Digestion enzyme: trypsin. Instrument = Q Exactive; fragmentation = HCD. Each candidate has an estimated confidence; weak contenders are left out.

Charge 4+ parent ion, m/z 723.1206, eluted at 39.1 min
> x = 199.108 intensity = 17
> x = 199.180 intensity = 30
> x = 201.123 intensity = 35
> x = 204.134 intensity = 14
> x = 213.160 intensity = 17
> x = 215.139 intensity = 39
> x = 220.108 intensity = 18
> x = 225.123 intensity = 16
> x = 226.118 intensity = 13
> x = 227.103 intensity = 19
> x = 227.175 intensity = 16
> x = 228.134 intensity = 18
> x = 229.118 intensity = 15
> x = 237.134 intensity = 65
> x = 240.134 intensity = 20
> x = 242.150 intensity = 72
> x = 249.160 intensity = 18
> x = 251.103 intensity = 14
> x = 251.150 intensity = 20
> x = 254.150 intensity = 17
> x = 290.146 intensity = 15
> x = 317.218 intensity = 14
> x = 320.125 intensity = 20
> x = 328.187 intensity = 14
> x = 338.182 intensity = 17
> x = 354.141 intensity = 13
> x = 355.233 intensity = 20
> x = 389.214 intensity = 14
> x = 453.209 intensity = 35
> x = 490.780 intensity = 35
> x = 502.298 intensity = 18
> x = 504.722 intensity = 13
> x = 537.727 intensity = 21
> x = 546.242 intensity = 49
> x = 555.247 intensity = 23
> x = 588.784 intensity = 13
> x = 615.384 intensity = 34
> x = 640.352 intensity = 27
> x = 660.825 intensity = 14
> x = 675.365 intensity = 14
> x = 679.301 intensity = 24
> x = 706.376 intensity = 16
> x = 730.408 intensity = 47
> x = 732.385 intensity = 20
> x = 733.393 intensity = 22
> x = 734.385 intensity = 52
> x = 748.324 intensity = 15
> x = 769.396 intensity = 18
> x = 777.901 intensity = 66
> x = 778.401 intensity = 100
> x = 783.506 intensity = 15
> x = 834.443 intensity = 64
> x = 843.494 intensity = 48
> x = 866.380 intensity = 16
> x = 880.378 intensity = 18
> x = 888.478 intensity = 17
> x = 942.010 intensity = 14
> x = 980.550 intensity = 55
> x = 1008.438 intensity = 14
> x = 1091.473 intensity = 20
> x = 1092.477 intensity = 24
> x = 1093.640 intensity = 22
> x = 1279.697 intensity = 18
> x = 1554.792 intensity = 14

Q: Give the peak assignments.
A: 290.15 -> y2 +DR, 389.21 -> y3 +V, 502.30 -> y4 +I, 615.38 -> y5 +I, 730.41 -> y6 +D, 843.49 -> y7 +L, 980.55 -> y8 +H, 490.78 -> y8++, 1093.64 -> y9 +L, 1279.70 -> y11 +GE, 640.35 -> y11++, 734.39 -> y13++ +GM, 1554.79 -> y14 +S, 777.90 -> y14++, 834.44 -> y15++ +I, 237.13 -> b2 +VH, 338.18 -> b3 +T, 453.21 -> b4 +D, 679.30 -> b6 +PE, 880.38 -> b8 +SN, 1008.44 -> b9 +Q, 504.72 -> b9++, 555.25 -> b10++ +T, 748.32 -> b7-H2O, 1091.47 -> b10-H2O, 546.24 -> b10-H2O++, 199.11 -> int. PE-CO, 199.18 -> int. II-CO, 201.12 -> int. IS, 213.16 -> int. IV, 215.14 -> int. TI, 227.10 -> int. PE, 227.18 -> int. II, 229.12 -> int. LD, 251.15 -> int. LH, 328.19 -> int. IVD, 354.14 -> int. HTD, 778.40 -> y14++ iso1, 1092.48 -> b10-H2O iso1

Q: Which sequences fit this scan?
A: VHTDPESNQTIISGMGELHLDIIVDR (99%)

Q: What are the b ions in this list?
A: b2, b3, b4, b6, b8, b9 and b10.

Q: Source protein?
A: Elongation factor G (fusA, A0A8D5A2A3, Dialister hominis), residues 437 to 462.